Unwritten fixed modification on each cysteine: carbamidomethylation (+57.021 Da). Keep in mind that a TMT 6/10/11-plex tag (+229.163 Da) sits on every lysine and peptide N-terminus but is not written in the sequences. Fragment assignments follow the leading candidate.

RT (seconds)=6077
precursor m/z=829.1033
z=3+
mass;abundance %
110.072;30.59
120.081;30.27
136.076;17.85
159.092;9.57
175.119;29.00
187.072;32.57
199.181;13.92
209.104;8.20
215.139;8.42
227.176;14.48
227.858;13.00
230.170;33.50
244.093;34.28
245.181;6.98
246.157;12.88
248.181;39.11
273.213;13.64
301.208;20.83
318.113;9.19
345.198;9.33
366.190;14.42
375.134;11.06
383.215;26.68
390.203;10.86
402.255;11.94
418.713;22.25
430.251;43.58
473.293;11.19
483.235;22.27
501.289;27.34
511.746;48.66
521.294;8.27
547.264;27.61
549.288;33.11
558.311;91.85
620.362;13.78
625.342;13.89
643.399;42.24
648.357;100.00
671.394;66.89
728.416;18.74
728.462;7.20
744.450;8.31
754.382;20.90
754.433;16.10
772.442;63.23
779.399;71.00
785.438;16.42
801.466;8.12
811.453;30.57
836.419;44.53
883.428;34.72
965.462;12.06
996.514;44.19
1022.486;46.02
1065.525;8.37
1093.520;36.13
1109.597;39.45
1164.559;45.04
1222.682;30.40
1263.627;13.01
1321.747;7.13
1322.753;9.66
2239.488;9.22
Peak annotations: b4 (648.357) | b5 (779.399) | b8 (1022.486) | b10 (1164.559) | b6 (836.419) | y8 (996.514) | y9 (1109.597) | b9 (1093.520) | y7 (883.428) | internal-GEG (244.093) | cleaved tag (230.170) | b3 (549.288) | internal-GE (187.072) | H immonium (110.072) | y10 (1222.682) | F immonium (120.081) | y1 (175.119) | y3 (383.215) | y6 (754.382) | internal-LL (227.176) | y3-NH3 (366.190) | internal-LL-CO (199.181) | y5 (625.342) | a4 (620.362) | b11 (1263.627) | y2 (246.157) | b7 (965.462) | internal-MGEG (375.134) | y11 13C (1322.753) | b1 (345.198) | internal-MGE (318.113) | a9 (1065.525) | a3 (521.294) | internal-HA (209.104) | y11 (1321.747)
Likeliest peptide: DGFVMGEGAAVLLLEELEHAR
P(correct): 0.99
Chemical formula: C107[13C]4H178N27[15N]O34S; Calculated mass: 2484.2886 Da; Share of listed intensity explained: 56%; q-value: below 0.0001; Observed mass: 2484.288 Da; Order taken from the database: G2-F3, L17-E18

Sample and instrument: organism=Drosophila melanogaster. EdU pulse (about 10 min) or thymidine chase (30 min), formaldehyde fixation, click biotinylation, streptavidin capture; trypsin digestion, TMT10plex labelling, MudPIT LC-MS/MS on Exploris 480 (embryos) or Q Exactive HF (S2 cells), Proteome Discoverer search results. Conditions of this sample: extract: iPOND streptavidin pull-down of EdU-labelled nascent chromatin; multiplexed conditions: EdU pulse and thymidine chase replicates. The proteins had been digested by trypsin. The method of fragmentation was HCD.